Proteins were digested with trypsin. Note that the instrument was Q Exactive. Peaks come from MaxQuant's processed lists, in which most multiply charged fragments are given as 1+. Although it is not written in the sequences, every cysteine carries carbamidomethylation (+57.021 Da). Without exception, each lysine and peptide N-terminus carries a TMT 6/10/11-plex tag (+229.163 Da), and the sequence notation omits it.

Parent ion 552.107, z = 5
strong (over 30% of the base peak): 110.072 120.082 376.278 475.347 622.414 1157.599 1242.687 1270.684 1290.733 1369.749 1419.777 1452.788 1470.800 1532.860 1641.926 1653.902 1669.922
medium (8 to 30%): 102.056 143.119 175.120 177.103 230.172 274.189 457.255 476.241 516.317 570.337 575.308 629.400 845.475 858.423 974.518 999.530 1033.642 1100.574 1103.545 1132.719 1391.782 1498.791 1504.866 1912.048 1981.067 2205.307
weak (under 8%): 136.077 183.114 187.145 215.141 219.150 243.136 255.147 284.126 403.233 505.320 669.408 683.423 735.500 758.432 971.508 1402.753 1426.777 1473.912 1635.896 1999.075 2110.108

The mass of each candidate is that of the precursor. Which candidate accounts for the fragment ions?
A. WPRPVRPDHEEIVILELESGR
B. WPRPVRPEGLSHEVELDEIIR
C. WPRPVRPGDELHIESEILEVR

Option: C; peptide: WPRPVRPGDELHIESEILEVR.

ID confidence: 99%
Fragment ions:
| m/z | ion |
|---|---|
| 175.120 | y1 |
| 274.189 | y2 |
| 403.233 | y3 |
| 516.317 | y4 |
| 629.400 | y5 |
| 845.475 | y7 |
| 974.518 | y8 |
| 669.408 | b3 |
| 1290.733 | b9 |
| 1419.777 | b10 |
| 1532.860 | b11 |
| 1669.922 | b12 |
| 1912.048 | b14 |
| 1999.075 | b15 |
| 1402.753 | b10-NH3 |
| 1981.067 | b15-H2O |
| 2110.108 | b16-H2O |
| 1391.782 | a10 |
| 1504.866 | a11 |
| 1641.926 | a12 |
| 102.056 | Imm-E |
| 110.072 | Imm-H |
| 230.172 | tag ion |